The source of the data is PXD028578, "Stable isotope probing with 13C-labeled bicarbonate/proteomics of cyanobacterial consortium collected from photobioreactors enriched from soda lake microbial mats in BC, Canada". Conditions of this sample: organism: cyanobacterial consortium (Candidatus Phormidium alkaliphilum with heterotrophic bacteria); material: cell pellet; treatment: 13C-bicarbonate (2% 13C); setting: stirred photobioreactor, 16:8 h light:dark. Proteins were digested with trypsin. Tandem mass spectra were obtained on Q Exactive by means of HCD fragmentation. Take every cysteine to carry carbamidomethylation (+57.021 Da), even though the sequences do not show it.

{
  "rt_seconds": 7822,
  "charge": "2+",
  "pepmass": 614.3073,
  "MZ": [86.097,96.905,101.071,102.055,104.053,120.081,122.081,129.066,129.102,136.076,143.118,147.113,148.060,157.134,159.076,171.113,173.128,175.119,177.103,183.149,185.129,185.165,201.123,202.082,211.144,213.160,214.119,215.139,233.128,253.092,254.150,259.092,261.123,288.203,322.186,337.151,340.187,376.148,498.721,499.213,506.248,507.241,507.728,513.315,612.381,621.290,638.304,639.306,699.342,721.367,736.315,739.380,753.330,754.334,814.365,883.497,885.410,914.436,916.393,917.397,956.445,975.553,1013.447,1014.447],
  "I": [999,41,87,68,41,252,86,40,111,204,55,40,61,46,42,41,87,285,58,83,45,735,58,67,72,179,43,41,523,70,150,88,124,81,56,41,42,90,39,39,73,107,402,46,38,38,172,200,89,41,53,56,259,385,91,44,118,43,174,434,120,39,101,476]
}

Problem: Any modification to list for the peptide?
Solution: No, none.

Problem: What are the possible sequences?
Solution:
* GTIAADFTFER, probability 90%

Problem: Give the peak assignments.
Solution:
* 86.10 = L/I immonium
* 102.06 = E immonium
* 120.08 = F immonium
* 159.08 = b2
* 175.12 = y1
* 254.15 = b3-18
* 699.34 = y5
* 814.37 = y6
* 885.41 = y7
* 956.45 = y8

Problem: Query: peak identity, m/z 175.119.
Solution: The peak at m/z 175.119 belongs to y1, i.e. the last residue (R), charge 1+.

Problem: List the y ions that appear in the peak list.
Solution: y1, y5, y6, y7 and y8.